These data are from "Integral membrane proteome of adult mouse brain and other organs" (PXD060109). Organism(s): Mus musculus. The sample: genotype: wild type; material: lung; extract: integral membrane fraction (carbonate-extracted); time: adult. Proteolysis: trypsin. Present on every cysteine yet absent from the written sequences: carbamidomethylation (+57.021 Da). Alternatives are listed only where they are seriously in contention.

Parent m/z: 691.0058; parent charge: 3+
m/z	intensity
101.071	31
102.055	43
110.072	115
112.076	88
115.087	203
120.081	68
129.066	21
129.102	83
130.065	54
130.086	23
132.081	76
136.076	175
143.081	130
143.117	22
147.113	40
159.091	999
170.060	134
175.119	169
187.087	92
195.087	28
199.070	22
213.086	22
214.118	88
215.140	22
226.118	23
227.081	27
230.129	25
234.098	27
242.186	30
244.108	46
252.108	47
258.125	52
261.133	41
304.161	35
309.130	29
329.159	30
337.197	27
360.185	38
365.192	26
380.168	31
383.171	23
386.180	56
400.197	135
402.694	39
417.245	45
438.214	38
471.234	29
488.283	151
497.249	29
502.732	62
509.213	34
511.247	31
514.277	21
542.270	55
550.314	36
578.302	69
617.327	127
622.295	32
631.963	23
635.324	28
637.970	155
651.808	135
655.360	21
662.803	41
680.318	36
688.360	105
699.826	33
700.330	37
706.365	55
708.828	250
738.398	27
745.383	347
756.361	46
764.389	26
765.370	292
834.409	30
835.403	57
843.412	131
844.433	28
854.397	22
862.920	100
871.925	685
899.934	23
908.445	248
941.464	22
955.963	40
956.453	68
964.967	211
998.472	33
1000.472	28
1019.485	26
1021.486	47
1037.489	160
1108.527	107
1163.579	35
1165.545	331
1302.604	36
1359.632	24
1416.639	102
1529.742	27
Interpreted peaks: {"y1 +R": 175.119, "y2 +E": 304.161, "y3 +L": 417.245, "y4 +A": 488.283, "y5 +E": 617.327, "y6 +A": 688.360, "y7 +G": 745.383, "y8 +Y": 908.445, "y9 +E": 1037.489, "y10 +A": 1108.527, "y11 +G": 1165.545, "y12 +H": 1302.604, "y12++": 651.808, "y13 +G": 1359.632, "y13++": 680.318, "y14 +G": 1416.639, "y14++": 708.828, "y15 +I": 1529.742, "y15++": 765.370, "y16++ +K[Formyl]": 843.412, "y17++ +G": 871.925, "y18++ +W": 964.967, "y19++ +A": 1000.472, "b2 +AA": 143.081, "b3 +W": 329.159, "b4 +G": 386.180, "b5 +K[Formyl]": 542.270, "b6 +I": 655.360, "y9-H2O": 1019.485, "y14-H2O++": 699.826, "y15-H2O++": 756.361, "y16-H2O++": 834.409, "y17-H2O++": 862.920, "y18-H2O++": 955.963, "y18-NH3++": 956.453, "a2": 115.087, "a5": 514.277, "int GA-CO": 101.071, "int GA": 129.066, "int GH": 195.087, "int GK[Formyl]": 214.118, "int AW-CO": 230.129, "int WG": 244.108, "int GGH": 252.108, "int AW": 258.125, "int GGHG": 309.130, "int IGGH": 365.192, "int WGK[Formyl]": 400.197, "int AWGK[Formyl]": 471.234, "Imm-E": 102.055, "Imm-H": 110.072, "Imm-Y": 136.076, "Imm-W": 159.091, "y14-H2O++ 13C": 700.330}
Peptide: AAWGK[Formyl]IGGHGAEYGAEALER
Probability: 0.90
Mods: formylation on K5 | Elemental formula: C91H135N27O29 | Precursor error: +1.8 ppm | Matched intensity: 77% | Neutral mass: 2069.996 Da